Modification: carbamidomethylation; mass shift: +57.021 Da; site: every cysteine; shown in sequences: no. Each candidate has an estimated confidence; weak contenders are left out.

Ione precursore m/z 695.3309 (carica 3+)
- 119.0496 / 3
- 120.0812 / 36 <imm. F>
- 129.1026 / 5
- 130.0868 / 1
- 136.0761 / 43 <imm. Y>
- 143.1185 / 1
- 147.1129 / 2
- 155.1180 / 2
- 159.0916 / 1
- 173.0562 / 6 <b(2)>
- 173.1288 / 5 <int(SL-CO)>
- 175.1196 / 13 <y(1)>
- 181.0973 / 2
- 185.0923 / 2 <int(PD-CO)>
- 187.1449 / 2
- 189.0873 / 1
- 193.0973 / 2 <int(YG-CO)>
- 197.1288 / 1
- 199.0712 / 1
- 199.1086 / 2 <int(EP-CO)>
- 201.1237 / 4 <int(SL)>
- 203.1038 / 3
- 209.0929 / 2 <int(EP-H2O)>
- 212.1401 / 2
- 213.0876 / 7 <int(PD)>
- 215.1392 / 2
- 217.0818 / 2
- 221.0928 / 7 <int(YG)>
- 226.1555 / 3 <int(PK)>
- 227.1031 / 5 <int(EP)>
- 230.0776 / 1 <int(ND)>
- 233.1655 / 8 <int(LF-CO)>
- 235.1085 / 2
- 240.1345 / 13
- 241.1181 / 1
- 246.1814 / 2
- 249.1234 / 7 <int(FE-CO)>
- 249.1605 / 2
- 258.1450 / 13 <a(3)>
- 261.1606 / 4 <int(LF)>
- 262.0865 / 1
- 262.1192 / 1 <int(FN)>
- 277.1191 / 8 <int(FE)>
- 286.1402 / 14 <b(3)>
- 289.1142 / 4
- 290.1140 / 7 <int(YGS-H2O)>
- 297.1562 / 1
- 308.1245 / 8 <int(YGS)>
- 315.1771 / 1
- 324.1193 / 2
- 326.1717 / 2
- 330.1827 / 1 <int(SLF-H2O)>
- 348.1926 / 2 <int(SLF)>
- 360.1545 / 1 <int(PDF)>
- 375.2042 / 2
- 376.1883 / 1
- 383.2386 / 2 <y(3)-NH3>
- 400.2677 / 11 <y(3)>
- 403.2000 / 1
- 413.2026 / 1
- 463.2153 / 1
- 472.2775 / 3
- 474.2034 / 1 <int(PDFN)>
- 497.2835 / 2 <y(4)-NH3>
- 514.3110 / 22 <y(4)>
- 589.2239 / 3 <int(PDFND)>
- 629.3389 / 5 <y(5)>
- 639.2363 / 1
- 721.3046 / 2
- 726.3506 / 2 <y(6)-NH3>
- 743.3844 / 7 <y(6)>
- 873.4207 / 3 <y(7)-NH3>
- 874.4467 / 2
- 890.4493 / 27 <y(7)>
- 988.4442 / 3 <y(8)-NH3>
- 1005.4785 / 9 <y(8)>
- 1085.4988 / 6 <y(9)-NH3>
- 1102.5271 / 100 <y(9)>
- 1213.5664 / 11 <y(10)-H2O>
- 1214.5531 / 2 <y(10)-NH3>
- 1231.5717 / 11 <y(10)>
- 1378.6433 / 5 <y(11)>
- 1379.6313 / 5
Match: DGLYGSLFEPDFNDNPKR - very strong, 99%
PTMs: none
Molecular formula: C93H134N24O31
Mass error: +3.0 ppm
Bond coverage: 12 of 17
From protein: Glycogen synthase (glgA, A0AA87TE03)
Observed mass: 2082.971 Da
Order not fixed by the main ion series: D1-G2, Y4-L7, P16-K17

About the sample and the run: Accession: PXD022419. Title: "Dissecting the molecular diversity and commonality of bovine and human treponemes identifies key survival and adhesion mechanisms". Recorded for this sample: material: cell pellet. Protein cleavage by trypsin. What were the spectra measured on? Q Exactive.